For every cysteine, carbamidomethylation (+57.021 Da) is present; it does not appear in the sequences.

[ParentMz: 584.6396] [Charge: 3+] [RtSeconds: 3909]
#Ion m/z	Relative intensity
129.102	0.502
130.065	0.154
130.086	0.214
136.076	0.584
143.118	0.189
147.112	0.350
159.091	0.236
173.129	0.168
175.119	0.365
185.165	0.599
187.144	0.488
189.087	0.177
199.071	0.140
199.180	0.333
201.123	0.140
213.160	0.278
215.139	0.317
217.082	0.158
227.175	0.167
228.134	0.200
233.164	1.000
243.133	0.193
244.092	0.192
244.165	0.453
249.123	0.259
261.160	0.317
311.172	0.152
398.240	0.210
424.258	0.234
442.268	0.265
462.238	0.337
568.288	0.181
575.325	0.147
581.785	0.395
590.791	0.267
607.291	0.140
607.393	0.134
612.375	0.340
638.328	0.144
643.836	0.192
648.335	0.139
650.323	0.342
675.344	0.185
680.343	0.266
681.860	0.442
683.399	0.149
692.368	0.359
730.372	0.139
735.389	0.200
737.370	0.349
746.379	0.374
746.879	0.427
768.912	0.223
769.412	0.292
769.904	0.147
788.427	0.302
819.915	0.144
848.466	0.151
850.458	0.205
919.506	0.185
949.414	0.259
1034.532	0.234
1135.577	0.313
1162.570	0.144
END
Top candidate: LFEGGLTDAIKETTEK
Confidence in the match: 99%
Mods: none; Elemental formula: C77H126N18O28; Calculated monoisotopic mass: 1750.8989 Da; Error: -1.1 ppm; Intensity explained: 37%; Cleavages seen: 10 of 15; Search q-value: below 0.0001; Protein match: Troponin T (A0A7M7QA75); Organism: Nasonia vitripennis; Precursor neutral mass: 1750.897 Da; Residues the ladder does not order: G4-L6, E12-E15
Peak identities: {"a2": 233.164, "y1-H2O": 129.102, "y13^2": 681.860, "y14^2 iso1": 746.879, "y14^2": 746.379, "y1": 147.112, "y14-H2O^2": 737.370, "b2": 261.160, "y10": 1135.577, "int(AIKE)": 442.268, "y9": 1034.532, "y1-NH3": 130.086, "int(GGL)": 228.134, "y6": 735.389, "int(EGG)": 244.092, "y8": 919.506, "y10^2": 568.288, "y7": 848.466, "y15^2": 819.915, "y5": 607.291, "b14-NH3^2": 730.372}

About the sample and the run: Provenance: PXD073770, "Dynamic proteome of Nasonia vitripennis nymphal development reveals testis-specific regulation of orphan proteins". The sample was obtained from Nasonia vitripennis. The peptides come from proteins digested with trypsin. The mass spectrometer used for acquisition was Q Exactive HF.